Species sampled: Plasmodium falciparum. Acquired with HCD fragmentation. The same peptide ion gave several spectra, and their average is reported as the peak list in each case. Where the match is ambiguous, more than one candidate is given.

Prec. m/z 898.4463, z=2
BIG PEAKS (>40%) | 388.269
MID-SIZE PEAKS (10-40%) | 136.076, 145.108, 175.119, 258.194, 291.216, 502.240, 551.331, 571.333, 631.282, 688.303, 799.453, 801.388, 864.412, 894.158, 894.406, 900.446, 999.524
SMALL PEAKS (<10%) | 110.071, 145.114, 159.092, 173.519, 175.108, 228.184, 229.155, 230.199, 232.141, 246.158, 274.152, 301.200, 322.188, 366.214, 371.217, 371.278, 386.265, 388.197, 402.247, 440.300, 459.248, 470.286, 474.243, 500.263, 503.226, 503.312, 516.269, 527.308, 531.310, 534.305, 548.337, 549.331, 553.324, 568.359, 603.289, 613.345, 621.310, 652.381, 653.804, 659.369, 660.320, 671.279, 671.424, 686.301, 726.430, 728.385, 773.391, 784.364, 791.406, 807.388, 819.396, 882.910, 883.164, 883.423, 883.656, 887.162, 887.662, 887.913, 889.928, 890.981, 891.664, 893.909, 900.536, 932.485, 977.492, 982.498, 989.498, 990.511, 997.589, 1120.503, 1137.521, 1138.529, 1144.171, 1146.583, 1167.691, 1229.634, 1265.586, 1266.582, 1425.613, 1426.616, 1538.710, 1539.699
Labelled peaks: y1 +R = 175.119; y2 +F = 322.188; y3 +H = 459.248; y4 +G = 516.269; y6 +GS = 660.320; y7 +F = 807.388; y8 +G = 864.412; y9 +L = 977.492; y10 +C[Carbamidomethyl] = 1137.521; y11 +Q = 1265.586; y12 +C[Carbamidomethyl] = 1425.613; y13 +L = 1538.710; b1 +[iTRAQ4plex]-L = 258.194; b2 +L = 371.278; b3 +C[Carbamidomethyl] = 531.310; b4 +Q = 659.369; b5 +C[Carbamidomethyl] = 819.396; b6 +L = 932.485; b7 +G = 989.498; y10-NH3 = 1120.503; b5-H2O = 801.388; a1 = 230.199; a3 = 503.312; a5 = 791.406; p-NH3²⁺ = 889.928; imm H = 110.071; whole tag = 145.108; b7 M+1 = 990.511; y10 M+1 = 1138.529; y11 M+1 = 1266.582; y12 M+1 = 1426.616
Match: [iTRAQ4plex]-LLC[Carbamidomethyl]QC[Carbamidomethyl]LGFGSGHFR
Confidence: 0.99
Formula: C76[13C]3H122N23[15N]O20S2; Cleavages seen: 12 of 13